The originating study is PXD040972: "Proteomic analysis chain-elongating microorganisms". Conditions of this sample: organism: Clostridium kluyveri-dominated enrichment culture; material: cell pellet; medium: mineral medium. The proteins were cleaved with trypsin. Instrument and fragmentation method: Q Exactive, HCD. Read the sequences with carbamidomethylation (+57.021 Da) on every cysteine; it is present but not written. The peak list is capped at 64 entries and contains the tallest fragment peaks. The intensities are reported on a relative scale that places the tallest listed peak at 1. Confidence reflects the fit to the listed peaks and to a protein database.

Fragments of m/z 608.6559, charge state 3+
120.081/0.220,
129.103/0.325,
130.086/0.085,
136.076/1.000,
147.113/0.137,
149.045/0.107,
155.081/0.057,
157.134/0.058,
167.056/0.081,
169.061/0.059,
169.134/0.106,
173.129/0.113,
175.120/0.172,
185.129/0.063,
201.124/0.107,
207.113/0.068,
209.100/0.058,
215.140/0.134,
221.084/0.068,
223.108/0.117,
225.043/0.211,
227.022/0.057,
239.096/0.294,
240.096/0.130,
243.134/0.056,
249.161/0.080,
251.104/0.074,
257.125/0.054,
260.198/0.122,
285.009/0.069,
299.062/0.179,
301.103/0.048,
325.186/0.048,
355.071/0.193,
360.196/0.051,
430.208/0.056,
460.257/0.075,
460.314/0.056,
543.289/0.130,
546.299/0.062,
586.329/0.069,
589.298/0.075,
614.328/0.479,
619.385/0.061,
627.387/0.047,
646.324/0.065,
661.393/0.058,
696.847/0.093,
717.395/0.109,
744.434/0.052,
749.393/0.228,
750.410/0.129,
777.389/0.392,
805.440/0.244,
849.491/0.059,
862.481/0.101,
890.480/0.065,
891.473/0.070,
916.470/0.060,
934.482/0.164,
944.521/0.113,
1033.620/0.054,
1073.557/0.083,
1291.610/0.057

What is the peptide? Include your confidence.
{"RGDTIAYIEGSSNSILK": "99%"}

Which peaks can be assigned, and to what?
y1-H2O at 129.103, y1-NH3 at 130.086, immonium Y at 136.076, y1 at 147.113, y2 at 260.198, b4 at 430.208, y4 at 460.314, b5 at 543.289, a6 at 586.329, b6 at 614.328, y6 at 661.393, a7 at 749.393, b7 at 777.389, y8 at 805.440, a8 at 862.481, b8 at 890.480, y9-H2O at 916.470, y9 at 934.482

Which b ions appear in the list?
b4, b5, b6, b7 and b8.

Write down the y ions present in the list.
y1, y2, y4, y6, y8 and y9.